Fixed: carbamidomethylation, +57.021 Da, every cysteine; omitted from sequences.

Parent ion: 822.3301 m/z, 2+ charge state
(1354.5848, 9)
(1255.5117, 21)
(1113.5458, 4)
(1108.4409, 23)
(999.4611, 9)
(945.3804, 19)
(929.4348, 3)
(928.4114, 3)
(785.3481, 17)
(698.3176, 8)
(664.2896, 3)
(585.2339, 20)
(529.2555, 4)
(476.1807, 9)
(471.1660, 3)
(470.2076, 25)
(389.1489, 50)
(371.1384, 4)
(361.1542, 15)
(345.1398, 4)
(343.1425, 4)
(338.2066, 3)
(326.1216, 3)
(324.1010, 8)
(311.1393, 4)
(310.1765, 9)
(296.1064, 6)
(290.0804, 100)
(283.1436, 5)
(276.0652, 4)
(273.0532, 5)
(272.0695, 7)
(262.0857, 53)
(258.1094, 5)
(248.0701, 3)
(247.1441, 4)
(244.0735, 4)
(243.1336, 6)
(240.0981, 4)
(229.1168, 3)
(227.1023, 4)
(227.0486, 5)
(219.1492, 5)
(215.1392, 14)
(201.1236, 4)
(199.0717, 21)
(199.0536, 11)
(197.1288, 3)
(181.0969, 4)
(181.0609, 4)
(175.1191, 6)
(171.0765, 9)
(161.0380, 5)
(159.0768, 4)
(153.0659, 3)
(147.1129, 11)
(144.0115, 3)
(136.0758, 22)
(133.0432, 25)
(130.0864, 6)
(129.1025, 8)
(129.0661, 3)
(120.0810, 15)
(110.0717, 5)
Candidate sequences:
1) CEVFYCSLDCYK (0.99)
Modifications: only the fixed ones
Formula: C71H102N16O23S3
Precursor error: -0.6 ppm
Share of listed intensity explained: 76%
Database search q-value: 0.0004
Precursor neutral mass: 1642.646 Da
Identified fragments:
imm(F) 120.0810
y1-H2O 129.1025
y1-NH3 130.0864
a1 133.0432
imm(Y) 136.0758
y1 147.1129
internal-SL 201.1236
internal-VF-CO 219.1492
internal-EV 229.1168
internal-VF 247.1441
internal-CS 248.0701
a2 262.0857
b2-H2O 272.0695
internal-DC 276.0652
internal-FY-CO 283.1436
b2 290.0804
internal-YC-CO 296.1064
y2 310.1765
internal-FY 311.1393
internal-YC 324.1010
a3 361.1542
b3-H2O 371.1384
b3 389.1489
y3 470.2076
internal-FYC 471.1660
internal-CSLD 476.1807
y4 585.2339
y5 698.3176
y6 785.3481
y7 945.3804
y8 1108.4409
y9 1255.5117
y10 1354.5848

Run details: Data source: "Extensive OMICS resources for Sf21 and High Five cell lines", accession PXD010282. The study covers Spodoptera frugiperda and Trichoplusia ni. The sample was digested using trypsin. Fragment m/z values are singly charged equivalents where a charge could be assigned, and as recorded otherwise.